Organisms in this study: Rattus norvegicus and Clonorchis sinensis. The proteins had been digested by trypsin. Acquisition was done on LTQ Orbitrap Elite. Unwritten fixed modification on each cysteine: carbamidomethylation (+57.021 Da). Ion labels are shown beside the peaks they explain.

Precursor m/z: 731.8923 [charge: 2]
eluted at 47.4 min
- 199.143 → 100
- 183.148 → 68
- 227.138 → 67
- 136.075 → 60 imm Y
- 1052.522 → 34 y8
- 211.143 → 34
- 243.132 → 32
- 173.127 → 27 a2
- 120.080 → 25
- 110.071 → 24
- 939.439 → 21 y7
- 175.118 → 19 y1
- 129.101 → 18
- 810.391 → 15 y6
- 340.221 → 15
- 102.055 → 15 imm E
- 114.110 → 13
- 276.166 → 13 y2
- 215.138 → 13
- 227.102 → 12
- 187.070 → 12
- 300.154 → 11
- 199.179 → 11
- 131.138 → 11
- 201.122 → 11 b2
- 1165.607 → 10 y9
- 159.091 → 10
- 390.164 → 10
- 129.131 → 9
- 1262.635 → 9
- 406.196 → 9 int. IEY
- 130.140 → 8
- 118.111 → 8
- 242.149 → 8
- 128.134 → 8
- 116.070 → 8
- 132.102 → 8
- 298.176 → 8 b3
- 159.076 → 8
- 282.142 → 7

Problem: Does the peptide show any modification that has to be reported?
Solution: None.

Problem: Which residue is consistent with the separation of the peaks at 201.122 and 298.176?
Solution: Between the peaks lies a gap of 97.054, matching proline (P), for which the residue mass is 97.053.

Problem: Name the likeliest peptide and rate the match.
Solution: SLPIIEYLEETR (0.99)

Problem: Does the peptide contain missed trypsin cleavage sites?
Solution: No missed cleavages.

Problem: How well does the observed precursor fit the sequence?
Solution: Calculation gives m/z 731.8930, hence an error of -1.0 ppm.

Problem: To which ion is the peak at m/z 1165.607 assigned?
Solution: mz=1165.607; ion=y9; description=the last 9 residues (IIEYLEETR), charge 1+